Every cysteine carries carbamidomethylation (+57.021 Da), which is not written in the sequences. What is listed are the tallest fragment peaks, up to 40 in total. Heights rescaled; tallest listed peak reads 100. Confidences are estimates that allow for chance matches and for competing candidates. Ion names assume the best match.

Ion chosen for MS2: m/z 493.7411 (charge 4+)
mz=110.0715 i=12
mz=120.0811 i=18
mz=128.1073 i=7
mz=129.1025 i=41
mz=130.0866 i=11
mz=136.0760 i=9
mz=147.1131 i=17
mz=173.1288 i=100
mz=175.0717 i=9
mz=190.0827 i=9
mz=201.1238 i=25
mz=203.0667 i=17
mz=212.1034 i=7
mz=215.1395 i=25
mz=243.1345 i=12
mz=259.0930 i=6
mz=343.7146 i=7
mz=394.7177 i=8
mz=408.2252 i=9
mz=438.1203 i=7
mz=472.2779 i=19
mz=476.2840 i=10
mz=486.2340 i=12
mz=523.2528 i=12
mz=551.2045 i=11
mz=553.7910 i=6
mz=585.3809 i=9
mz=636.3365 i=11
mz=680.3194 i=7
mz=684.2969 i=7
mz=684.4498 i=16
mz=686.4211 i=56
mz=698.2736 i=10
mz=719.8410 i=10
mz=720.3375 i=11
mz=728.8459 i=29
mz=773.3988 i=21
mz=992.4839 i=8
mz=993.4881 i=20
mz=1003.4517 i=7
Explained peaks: y1 +K = 147.1131, y3 +FN = 408.2252, y4 +D = 523.2528, y5 +I = 636.3365, y6 +H = 773.3988, y8 +DN(deam) = 1003.4517, y11^2 +NNK = 680.3194, y12^2 +P = 728.8459, y12^3 = 486.2340, b2 +SI = 201.1238, y1-18 = 129.1025, y1-17 = 130.0866, y12-18^2 = 719.8410, y12-17^2 = 720.3375, a2 = 173.1288, internal-SD-28 = 175.0717, internal-SD = 203.0667, internal-PN = 212.1034, internal-PNNKDN(deam) = 684.2969, imm(H) = 110.0715, imm(F) = 120.0811
Suggested sequence: SISDLPNNKDN(deam)HIDFNK
Chance of being right: 75%
Alternatives: SISDLPN(deam)NKDNHIDFNK, 10%; SISDLPNN(deam)KDNHIDFNK, 10%
Positional isomers that this scan does not fully resolve.

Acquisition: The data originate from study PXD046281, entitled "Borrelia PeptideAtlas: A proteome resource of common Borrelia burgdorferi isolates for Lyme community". The sample was obtained from Borreliella burgdorferi. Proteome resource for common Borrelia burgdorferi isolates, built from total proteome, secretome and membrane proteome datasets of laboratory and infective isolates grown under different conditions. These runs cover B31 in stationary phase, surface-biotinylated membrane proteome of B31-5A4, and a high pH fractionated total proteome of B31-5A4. Conditions of this sample: run type: fraction series; strain: B31-5A4; extract: total proteome, high pH reversed-phase fractionation; fraction: fraction 11.